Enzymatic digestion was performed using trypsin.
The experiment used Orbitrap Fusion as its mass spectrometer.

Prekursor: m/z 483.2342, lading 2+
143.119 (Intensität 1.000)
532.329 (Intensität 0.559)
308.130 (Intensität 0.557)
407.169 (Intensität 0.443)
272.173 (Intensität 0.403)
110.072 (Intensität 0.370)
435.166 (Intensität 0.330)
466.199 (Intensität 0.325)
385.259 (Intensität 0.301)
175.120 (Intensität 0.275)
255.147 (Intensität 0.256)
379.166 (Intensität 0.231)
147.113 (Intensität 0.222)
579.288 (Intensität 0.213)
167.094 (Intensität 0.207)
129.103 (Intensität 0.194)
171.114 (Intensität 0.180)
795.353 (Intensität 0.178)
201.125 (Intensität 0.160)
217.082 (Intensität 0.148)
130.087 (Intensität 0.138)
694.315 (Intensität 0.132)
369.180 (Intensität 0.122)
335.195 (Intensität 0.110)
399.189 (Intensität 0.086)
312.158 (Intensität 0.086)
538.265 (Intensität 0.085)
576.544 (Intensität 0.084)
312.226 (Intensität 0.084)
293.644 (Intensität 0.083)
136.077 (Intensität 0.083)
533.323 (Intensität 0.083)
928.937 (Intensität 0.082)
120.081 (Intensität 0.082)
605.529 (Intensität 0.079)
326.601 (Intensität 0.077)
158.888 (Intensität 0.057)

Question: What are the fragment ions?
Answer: 147.11 = y1 +K; 308.13 = y2 +C[Carboxymethyl]; 379.17 = y3 +A; 466.20 = y4 +S; 579.29 = y5 +L; 694.32 = y6 +D; 795.35 = y7 +T; 171.11 = b2 +GL; 129.10 = y1-H2O; 130.09 = y1-NH3; 369.18 = b4-H2O; 143.12 = a2; 201.13 = internal LS; 217.08 = internal TD

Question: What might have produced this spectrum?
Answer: GLTDLSAC[Carboxymethyl]K, 0.99

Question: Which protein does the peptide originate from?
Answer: Nucleolar protein 56 (NOP56, O00567), residues 135 to 143.

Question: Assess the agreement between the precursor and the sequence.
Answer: The m/z should be 483.2340 in theory, so the error is +0.3 ppm.